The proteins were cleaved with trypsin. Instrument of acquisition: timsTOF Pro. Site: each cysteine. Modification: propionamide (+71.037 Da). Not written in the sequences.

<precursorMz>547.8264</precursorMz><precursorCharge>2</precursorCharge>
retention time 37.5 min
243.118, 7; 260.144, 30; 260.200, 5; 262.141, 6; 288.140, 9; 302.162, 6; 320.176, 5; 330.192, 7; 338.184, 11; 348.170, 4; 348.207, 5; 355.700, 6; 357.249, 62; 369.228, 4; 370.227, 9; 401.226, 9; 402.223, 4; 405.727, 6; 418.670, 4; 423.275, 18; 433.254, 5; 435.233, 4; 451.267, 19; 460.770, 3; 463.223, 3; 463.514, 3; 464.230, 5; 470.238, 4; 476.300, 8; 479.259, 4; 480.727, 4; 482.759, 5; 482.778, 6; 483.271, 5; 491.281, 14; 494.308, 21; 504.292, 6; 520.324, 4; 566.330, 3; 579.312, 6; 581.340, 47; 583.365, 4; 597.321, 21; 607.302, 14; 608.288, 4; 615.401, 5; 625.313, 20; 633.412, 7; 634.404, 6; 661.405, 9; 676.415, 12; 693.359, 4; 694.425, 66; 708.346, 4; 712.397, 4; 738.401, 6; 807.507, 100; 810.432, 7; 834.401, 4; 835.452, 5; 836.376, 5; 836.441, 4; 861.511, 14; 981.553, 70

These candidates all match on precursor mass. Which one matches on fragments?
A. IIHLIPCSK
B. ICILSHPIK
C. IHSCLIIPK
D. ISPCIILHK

B, ICILSHPIK. The counts of b and y ions that match are 3 for A, 12 for B, 6 for C and 2 for D.

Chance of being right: 99%
Matched peaks:
- 260.144: a2
- 260.200: y2
- 288.140: b2
- 338.184: int(LSH)
- 357.249: y3
- 401.226: b3
- 435.233: int(LSHP)
- 451.267: int(ILSH)
- 476.300: y4-H2O
- 491.281: y8^2
- 494.308: y4
- 581.340: y5
- 676.415: y6-H2O
- 694.425: y6
- 738.401: b6
- 807.507: y7
- 835.452: b7
- 981.553: y8